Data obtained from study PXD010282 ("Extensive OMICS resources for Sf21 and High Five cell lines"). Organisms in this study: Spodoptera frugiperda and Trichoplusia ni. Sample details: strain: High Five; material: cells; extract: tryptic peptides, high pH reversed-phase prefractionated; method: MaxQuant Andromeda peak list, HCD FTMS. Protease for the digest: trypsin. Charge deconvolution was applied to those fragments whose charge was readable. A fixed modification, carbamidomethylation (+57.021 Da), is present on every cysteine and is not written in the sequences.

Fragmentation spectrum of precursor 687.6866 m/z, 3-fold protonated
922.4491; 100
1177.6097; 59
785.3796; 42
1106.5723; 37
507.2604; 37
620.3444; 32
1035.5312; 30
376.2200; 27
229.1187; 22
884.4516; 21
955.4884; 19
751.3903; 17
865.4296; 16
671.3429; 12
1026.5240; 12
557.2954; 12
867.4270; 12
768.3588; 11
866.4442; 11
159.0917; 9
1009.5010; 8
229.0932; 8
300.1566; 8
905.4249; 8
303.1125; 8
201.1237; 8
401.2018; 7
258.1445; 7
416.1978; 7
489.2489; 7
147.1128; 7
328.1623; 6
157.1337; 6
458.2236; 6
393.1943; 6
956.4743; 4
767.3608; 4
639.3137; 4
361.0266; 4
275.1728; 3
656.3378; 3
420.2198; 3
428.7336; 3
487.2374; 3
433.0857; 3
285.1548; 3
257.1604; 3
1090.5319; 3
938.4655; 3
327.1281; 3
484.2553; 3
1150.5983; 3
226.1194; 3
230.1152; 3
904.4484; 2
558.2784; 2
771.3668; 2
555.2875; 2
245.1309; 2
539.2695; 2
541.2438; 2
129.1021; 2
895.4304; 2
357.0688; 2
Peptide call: LDATGVNNVAALGNMIMTQK
Conf.: very strong, 99%
Precursor mass error: -0.7 ppm
Bonds covered: 18 of 19
Precursor neutral mass: 2060.038 Da
What each peak is: 129.10 (y1-H2O), 147.11 (y1), 201.12 (a2), 229.09 (internal NN), 229.12 (b2), 230.12 (internal TQ), 245.13 (y4-H2O 2+), 257.16 (y2-H2O), 258.14 (y2-NH3), 275.17 (y2), 285.15 (internal NVA), 300.16 (b3), 303.11 (internal GNM), 328.16 (internal VNN), 376.22 (y3), 401.20 (b4), 416.20 (internal LGNM), 458.22 (b5), 489.25 (y4-H2O), 507.26 (y4), 557.30 (b6), 620.34 (y5), 671.34 (b7), 751.39 (y6), 767.36 (b8-H2O), 768.36 (b8-NH3), 785.38 (b8), 865.43 (y7), 866.44 (b9-H2O), 867.43 (b9-NH3), 884.45 (b9), 904.45 (y8-H2O), 905.42 (y8-NH3), 922.45 (y8), 938.47 (b10-NH3), 955.49 (b10), 1009.50 (b11-NH3), 1026.52 (b11), 1035.53 (y9), 1106.57 (y10), 1177.61 (y11)